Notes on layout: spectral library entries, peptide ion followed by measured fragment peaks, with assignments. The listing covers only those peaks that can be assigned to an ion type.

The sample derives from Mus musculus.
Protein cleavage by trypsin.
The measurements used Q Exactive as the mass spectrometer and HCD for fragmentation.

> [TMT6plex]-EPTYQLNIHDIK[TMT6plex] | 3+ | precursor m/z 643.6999
'101.071': 180 (immonium Q)
'110.071': 999 (immonium H)
'136.075': 557 (immonium Y)
'181.096': 90 (internal PT-H2O)
'199.107': 38 (internal PT)
'200.139': 55 (internal LN-CO)
'223.154': 37 (internal IH-CO)
'228.133': 71 (internal LN)
'230.169': 633 (intact tag)
'251.149': 86 (internal IH)
'253.092': 195 (internal HD)
'292.128': 110 (internal YQ)
'331.217': 140 (a1)
'359.211': 388 (b1)
'366.176': 64 (internal IHD)
'371.225': 249 (y4²⁺)
'376.274': 676 (y1)
'456.264': 38 (b2)
'489.358': 631 (y2)
'490.228': 59 (internal PTYQ)
'529.317': 40 (a3)
'539.301': 142 (b3-H2O)
'557.311': 381 (b3)
'604.385': 532 (y3)
'692.379': 94 (a4)
'720.374': 296 (b4)
'741.443': 319 (y4)
'820.437': 64 (a5)
'848.432': 413 (b5)
'854.528': 77 (y5)
'961.516': 107 (b6)
'968.570': 43 (y6)
'1075.558': 188 (b7)
Confidence: confident, 99%

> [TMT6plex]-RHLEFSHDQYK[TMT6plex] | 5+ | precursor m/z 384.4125
'101.071': 89 (immonium Q)
'102.055': 93 (immonium E)
'110.071': 999 (immonium H)
'120.081': 329 (immonium F)
'136.075': 931 (immonium Y)
'225.098': 63 (internal SH)
'230.170': 553 (intact tag)
'253.092': 48 (internal HD)
'262.168': 114 (b2²⁺)
'318.710': 68 (b3²⁺)
'374.717': 27 (b4-NH3²⁺)
'376.275': 694 (y1)
'379.543': 61 (b7³⁺)
'386.272': 49 (b1)
'417.885': 122 (b8³⁺)
'456.764': 88 (b5²⁺)
'491.276': 151 (b6-H2O²⁺)
'500.281': 244 (b6²⁺)
'506.303': 44 (b2-NH3)
'539.337': 26 (y2)
'568.811': 49 (b7²⁺)
'626.323': 94 (b8²⁺)
Confidence: confident, 99%

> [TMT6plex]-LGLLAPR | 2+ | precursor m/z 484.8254
'112.087': 113 (immonium R-NH3)
'158.092': 176 (y1-NH3)
'175.119': 411 (y1)
'230.170': 999 (intact tag)
'255.144': 617 (y2-NH3)
'272.171': 187 (y2)
'284.196': 70 (internal GLL)
'315.258': 161 (a1)
'326.181': 98 (y3-NH3)
'343.208': 76 (y3)
'343.253': 287 (b1)
'400.275': 246 (b2)
'456.293': 64 (y4)
'513.359': 582 (b3)
'598.447': 88 (a4)
'626.395': 221 (y6)
'626.443': 513 (b4)
'669.483': 45 (a5)
'697.479': 289 (b5)
Confidence: confident, 99%

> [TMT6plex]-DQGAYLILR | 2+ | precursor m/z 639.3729
'101.071': 76 (immonium Q)
'112.087': 69 (immonium R-NH3)
'136.075': 303 (immonium Y)
'158.092': 104 (y1-NH3)
'175.119': 542 (y1)
'230.170': 999 (intact tag)
'271.176': 93 (y2-NH3)
'288.202': 53 (y2)
'345.196': 159 (b1)
'445.261': 43 (a2)
'473.254': 42 (b2)
'530.274': 51 (b3)
'601.312': 194 (b4)
'736.381': 62 (a5)
'764.376': 380 (b5)
'805.492': 56 (y7)
'849.466': 42 (a6)
'877.460': 280 (b6)
'933.550': 199 (y8)
'990.543': 96 (b7)
Confidence: confident, 99%

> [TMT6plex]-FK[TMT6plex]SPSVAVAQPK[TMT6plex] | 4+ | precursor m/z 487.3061
'101.071': 156 (immonium Q)
'120.081': 47 (immonium F)
'143.117': 55 (internal VA-CO)
'171.112': 57 (internal VA)
'200.102': 84 (internal AQ)
'230.170': 408 (intact tag)
'237.167': 215 (y2²⁺)
'284.160': 17 (internal PSV)
'367.751': 34 (b2²⁺)
'376.275': 421 (y1)
'377.239': 22 (b1)
'411.267': 94 (b3²⁺)
'473.327': 999 (y2)
'494.304': 145 (b5-H2O²⁺)
'503.309': 650 (b5²⁺)
'543.838': 60 (b6-H2O²⁺)
'552.843': 743 (b6²⁺)
'583.376': 18 (y3-H2O)
'584.359': 114 (y3-NH3)
'588.362': 938 (b7²⁺)
'637.896': 154 (b8²⁺)
'655.397': 20 (y4-NH3)
'672.422': 25 (y4)
'673.416': 26 (b9²⁺)
'1005.613': 18 (b5)
'1175.717': 17 (b7)
Confidence: confident, 99%